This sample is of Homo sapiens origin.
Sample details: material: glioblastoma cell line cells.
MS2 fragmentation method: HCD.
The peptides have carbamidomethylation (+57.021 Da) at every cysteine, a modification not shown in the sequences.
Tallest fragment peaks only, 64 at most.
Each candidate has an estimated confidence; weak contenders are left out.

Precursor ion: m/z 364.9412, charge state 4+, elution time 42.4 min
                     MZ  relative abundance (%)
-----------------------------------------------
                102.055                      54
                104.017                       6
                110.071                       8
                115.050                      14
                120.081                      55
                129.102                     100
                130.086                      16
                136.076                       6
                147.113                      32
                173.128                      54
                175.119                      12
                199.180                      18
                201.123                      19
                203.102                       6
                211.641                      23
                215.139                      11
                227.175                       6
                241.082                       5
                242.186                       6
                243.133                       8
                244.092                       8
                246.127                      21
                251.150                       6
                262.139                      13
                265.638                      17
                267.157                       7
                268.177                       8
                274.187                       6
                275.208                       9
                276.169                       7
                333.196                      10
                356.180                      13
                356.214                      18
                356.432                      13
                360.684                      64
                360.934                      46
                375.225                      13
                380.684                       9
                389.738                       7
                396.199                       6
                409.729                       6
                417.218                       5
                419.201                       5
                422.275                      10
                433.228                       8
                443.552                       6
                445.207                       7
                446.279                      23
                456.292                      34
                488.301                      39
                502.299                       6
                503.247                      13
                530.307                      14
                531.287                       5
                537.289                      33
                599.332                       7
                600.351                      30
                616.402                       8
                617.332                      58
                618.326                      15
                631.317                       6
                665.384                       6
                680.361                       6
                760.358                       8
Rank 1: KRFDTEEEFKK
ID confidence: 0.98
Formula: C65H101N17O21
Monoisotopic mass: 1455.7358 Da
Matched intensity: 44%
Bond coverage: 5 of 10
Protein match: Arginine--tRNA ligase, cytoplasmic (RARS1, P54136)
Protein positions: 278-288
Taxon: Homo sapiens
Precursor neutral mass: 1455.736 Da
Order taken from the database: R2-E6
Peaks accounted for: 102.055 immonium E, 120.081 immonium F, 129.102 y1-H2O, 130.086 y1-NH3, 147.113 y1, 211.641 y3++, 265.638 b4-NH3++, 267.157 y4-H2O++, 268.177 b2-NH3, 275.208 y2, 360.684 parent-NH3++++, 360.934 parent-NH3++++ isotope, 380.684 b6-NH3++, 396.199 y6-H2O++, 419.201 internal RFD, 422.275 y3, 443.552 y10+++, 445.207 b7-NH3++, 631.317 b5-NH3, 680.361 y5, 760.358 b6-NH3